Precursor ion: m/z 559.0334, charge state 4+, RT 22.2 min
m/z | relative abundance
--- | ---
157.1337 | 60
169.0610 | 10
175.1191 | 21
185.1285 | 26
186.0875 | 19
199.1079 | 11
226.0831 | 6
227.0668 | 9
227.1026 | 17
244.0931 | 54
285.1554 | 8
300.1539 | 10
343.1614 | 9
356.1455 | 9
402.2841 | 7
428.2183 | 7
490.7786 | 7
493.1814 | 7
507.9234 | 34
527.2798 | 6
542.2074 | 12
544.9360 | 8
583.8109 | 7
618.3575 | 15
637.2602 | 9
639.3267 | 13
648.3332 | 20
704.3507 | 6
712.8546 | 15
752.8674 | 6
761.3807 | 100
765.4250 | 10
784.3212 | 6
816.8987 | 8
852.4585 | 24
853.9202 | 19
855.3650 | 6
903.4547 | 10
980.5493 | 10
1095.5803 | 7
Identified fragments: 175.1191 = y1 +R, 402.2841 = y3 +VK, 618.3575 = y5 +SE, 765.4250 = y6 +F, 852.4585 = y7 +S, 980.5493 = y8 +K, 490.7786 = y8^2, 1095.5803 = y9 +D, 583.8109 = y10^2 +A, 648.3332 = y11^2 +E, 712.8546 = y12^2 +E, 761.3807 = y13^2 +P, 507.9234 = y13^3, 853.9202 = y15^2 +GQ, 903.4547 = y16^2 +V, 185.1285 = b2 +AL, 300.1539 = b3 +D, 428.2183 = b4 +Q, 527.2798 = b5 +V, 639.3267 = y11-H2O^2, 752.8674 = y13-NH3^2, 816.8987 = y14-NH3^2, 157.1337 = a2, 186.0875 = internal GQ, 199.1079 = internal PE-CO, 227.1026 = internal PE, 244.0931 = internal DQ, 285.1554 = internal QVG, 343.1614 = internal DQV, 356.1455 = internal PEE, 542.2074 = internal PEEAD
First choice: ALDQVGQPEEADKSFSEVKR
Probability correct: 99%
Modified residues: none
Elemental formula: C95H153N27O35
Error: +1.0 ppm
From protein: Tetratricopeptide repeat protein (MXAN_2541, Q1D9B3)
Taxon: Myxococcus xanthus
Precursor neutral mass: 2232.104 Da

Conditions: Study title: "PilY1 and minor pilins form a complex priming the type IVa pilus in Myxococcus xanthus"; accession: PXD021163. Sampled organism(s): Myxococcus xanthus DK 1622. Sample details: strain: DK1622 derivative. Digested with trypsin. The instrument used was Q Exactive.